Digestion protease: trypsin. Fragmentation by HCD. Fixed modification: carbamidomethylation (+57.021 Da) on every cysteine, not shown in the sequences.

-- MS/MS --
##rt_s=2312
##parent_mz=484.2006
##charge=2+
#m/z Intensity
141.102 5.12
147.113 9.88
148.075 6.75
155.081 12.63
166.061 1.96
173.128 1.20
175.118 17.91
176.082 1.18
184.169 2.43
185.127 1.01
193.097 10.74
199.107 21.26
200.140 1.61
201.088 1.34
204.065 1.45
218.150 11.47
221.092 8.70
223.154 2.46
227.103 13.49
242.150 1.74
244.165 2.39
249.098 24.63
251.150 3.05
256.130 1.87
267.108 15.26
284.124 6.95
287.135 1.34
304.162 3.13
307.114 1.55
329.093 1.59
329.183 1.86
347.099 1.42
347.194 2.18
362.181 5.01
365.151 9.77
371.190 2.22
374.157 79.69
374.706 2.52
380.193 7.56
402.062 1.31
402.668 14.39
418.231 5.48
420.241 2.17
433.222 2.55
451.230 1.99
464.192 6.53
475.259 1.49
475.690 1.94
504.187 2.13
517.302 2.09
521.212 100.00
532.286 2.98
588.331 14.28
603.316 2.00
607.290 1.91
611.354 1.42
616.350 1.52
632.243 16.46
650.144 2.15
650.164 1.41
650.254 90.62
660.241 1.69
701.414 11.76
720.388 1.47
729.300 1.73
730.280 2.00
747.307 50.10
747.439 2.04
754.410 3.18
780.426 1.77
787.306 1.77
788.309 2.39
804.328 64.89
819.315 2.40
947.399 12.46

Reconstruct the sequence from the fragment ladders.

Precursor (2+) at m/z 484.2006: neutral mass 966.387 Da.

Reading the y ions from the C-terminus, with water plus a proton (19.018) as the start:
y1 175.118: +156.100 = R
y2 304.162: +129.044 = E
y3 464.192: +160.030 = C(+57.02)
y4 521.212: +57.020 = G
y5 650.254: +129.042 = E
y6 747.307: +97.053 = P
y7 804.328: +57.021 = G
Remainder from the last y ion to MH+: 163.07 = Y

The peptide assignment is YGPEGCER, for which the calculated mass is 966.387 Da.

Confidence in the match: confident, 99%
Labelled peaks:
- internal GP, 155.08
- y1, 175.12
- a2, 193.10
- internal PE-CO, 199.11
- b2, 221.09
- internal PE, 227.10
- internal GPE, 284.12
- y2-NH3, 287.14
- y2, 304.16
- internal EGC-H2O, 329.09
- internal EGC, 347.10
- y6-H2O^2, 365.15
- y6^2, 374.16
- y7^2, 402.67
- y3, 464.19
- precursor-NH3^2, 475.69
- y4-NH3, 504.19
- y4, 521.21
- y5-H2O, 632.24
- y5, 650.25
- y6-H2O, 729.30
- y6-NH3, 730.28
- y6, 747.31
- y7-NH3, 787.31
- y7, 804.33